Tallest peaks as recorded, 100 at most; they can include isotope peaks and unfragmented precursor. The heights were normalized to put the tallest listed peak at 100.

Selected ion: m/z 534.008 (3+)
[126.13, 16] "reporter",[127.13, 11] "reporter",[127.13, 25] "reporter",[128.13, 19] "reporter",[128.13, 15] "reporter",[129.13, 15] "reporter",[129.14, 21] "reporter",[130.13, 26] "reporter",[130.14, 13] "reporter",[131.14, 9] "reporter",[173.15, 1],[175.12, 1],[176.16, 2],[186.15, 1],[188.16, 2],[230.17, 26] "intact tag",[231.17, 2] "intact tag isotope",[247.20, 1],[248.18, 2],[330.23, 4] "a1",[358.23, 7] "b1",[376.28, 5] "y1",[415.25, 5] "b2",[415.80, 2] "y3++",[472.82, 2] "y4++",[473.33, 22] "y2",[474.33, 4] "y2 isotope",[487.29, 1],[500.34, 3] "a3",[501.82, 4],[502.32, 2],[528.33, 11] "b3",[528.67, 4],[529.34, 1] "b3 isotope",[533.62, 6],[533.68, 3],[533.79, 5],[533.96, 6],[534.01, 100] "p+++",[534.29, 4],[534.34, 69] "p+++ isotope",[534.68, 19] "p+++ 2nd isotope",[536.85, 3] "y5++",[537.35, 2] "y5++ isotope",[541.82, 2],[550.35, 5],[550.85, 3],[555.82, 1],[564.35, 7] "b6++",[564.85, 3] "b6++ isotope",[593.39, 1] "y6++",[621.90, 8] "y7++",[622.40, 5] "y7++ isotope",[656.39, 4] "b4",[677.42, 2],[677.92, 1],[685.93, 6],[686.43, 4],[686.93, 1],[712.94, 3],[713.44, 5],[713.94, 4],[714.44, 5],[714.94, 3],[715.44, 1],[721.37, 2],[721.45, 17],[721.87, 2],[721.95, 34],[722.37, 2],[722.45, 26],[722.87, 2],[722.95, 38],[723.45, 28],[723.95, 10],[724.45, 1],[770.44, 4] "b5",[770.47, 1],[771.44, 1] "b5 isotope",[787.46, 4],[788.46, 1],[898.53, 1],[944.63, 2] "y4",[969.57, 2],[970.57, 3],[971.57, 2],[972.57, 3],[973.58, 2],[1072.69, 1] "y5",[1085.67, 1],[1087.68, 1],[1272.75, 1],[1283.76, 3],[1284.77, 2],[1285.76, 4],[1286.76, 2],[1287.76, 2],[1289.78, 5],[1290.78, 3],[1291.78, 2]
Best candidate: (+229.16)-QGIQNK(+229.16)PK(+229.16) - confident, 99%
Modified residues: a TMT 6/10/11-plex tag on the N-terminus, a TMT 6/10/11-plex tag on K6 and a TMT 6/10/11-plex tag on K8
Formula: C63[13C]12H129N16[15N]3O18
Calculated monoisotopic mass: 1599.0077 Da
Matched intensity: 62%
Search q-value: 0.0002
Protein's organism: Drosophila melanogaster

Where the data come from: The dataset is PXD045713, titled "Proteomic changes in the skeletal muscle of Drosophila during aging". The biological material was derived from Drosophila melanogaster. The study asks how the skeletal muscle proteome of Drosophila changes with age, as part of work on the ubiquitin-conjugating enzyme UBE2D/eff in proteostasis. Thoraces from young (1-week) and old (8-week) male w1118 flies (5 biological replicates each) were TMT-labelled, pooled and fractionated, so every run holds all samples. Experimental condition: run type: fraction series; strain: w1118; material: thorax (skeletal muscle), male; mixed conditions: age 1 week and 8 weeks; fraction: 1. The protease here was trypsin. Fragmentation was carried out by HCD, with Orbitrap Fusion as the instrument.